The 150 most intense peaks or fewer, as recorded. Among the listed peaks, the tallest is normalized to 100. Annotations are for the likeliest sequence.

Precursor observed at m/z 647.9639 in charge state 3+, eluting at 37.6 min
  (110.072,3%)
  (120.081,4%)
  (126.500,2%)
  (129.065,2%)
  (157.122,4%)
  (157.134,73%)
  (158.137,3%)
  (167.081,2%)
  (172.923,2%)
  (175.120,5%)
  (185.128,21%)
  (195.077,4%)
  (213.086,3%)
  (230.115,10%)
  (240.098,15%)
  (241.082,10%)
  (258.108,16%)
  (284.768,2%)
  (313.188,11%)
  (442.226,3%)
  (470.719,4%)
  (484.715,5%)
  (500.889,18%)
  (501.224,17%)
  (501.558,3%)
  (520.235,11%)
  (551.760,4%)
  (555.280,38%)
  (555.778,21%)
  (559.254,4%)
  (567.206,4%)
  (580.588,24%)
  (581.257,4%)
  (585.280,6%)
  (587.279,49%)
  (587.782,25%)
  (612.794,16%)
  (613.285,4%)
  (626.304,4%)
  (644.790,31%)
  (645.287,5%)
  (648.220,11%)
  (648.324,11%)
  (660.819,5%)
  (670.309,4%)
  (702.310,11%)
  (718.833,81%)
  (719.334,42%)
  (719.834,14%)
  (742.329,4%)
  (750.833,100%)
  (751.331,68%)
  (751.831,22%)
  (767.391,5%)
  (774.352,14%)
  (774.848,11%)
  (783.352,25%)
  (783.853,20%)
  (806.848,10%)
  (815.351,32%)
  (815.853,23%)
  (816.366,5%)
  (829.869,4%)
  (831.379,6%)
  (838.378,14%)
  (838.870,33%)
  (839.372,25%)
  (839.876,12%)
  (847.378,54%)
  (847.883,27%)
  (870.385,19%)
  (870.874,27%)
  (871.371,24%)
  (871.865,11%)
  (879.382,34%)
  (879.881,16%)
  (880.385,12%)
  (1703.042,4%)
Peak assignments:
175.120,y(1)+
831.379,y(6)+
551.760,y(8)++
587.279,y(9)++
644.790,y(10)++
702.310,y(11)++
750.833,y(12)++
815.351,y(13)++
879.382,y(14)++
185.128,b(2)+
313.188,b(3)+
442.226,b(4)+
767.391,y(6)-CH4SO+
555.280,y(9)-CH4SO++
612.794,y(10)-CH4SO++
670.309,y(11)-CH4SO++
718.833,y(12)-CH4SO++
742.329,y(12)-NH3++
783.352,y(13)-CH4SO++
806.848,y(13)-NH3++
870.385,y(14)-H2O++
870.874,y(14)-NH3++
157.134,a(2)+
213.086,int. PD
230.115,int. QE-CO
240.098,int. QE-H2O
258.108,int. QE
120.081,imm(F)
158.137,a(2)+ iso1
555.778,y(9)-CH4SO++ iso1
587.782,y(9)++ iso1
645.287,y(10)++ iso1
719.334,y(12)-CH4SO++ iso1
719.834,y(12)-CH4SO++ iso2
751.331,y(12)++ iso1
751.831,y(12)++ iso2
783.853,y(13)-CH4SO++ iso1
815.853,y(13)++ iso1
871.371,y(14)-NH3++ iso1
879.881,y(14)++ iso1
880.385,y(14)++ iso2
Sequences that fit:
1) AIQEPDDARDYFQM[+15.9949]AR (very high)
Modifications: oxidation on M14; Chemical formula: C82H124N24O29S; Calculated mass: 1940.8687 Da; Explained intensity: 71%; Backbone bonds with an ion: 9 of 15; Protein: Dual specificity protein kinase TTK (TTK, P33981); Position in protein: 121-136; Order not shown by the fragments: A1-I2, R9-D10, Y11-A15

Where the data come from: The biological source of the sample is Homo sapiens. Protease: trypsin. Fragmentation used: HCD.